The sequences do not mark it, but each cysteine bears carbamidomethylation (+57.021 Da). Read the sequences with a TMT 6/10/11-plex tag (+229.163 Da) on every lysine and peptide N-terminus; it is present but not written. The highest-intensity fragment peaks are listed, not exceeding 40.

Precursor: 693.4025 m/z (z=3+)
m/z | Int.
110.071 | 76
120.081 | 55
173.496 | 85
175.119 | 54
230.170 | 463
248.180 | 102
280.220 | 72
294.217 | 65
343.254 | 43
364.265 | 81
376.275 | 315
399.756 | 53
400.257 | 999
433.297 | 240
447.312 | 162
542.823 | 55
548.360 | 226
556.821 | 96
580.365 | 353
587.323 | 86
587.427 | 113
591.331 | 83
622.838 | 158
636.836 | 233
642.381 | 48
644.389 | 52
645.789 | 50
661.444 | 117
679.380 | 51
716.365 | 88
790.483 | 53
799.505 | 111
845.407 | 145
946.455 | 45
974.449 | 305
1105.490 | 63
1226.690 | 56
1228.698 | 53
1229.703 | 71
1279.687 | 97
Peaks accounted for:
y1 +K: 376.275
y2 +G: 433.297
y3 +F: 580.365
y9: 1279.687
b1 +K: 587.427
b1^2: 294.217
b3 +PD: 799.505
b3^2: 400.257
b6^2 +PSE: 556.821
b7^2 +C: 636.836
imm. F: 120.081
whole tag: 230.170
Best candidate: KPDPSECLLFGK (0.99)
Calculated monoisotopic mass: 2077.1850 Da
Matched intensity: 55%
Cleavages seen: 7 of 11
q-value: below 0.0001
From protein: Branched-chain-amino-acid aminotransferase, mitochondrial (BCAT2, A0A8D1P2D0)
Location: 253-264
Stretches of unproven order: P2-D3, P4-E6
Further peaks fit a co-eluting peptide: LEDEEEMNAELTAK, 3+, precursor 694.02. Ions: y2 447.312, y3 548.360, b3 587.323, y4 661.444, b4 716.365, y5 790.483, b5 845.407, b6 974.449, b7 1105.490

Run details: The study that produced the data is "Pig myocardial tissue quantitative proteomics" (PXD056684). This sample is of Sus scrofa domesticus origin. Sample conditions: strain: Large White; material: myocardial tissue. Enzyme used for proteolysis: trypsin. Acquisition details: instrument Orbitrap Fusion, fragmentation HCD.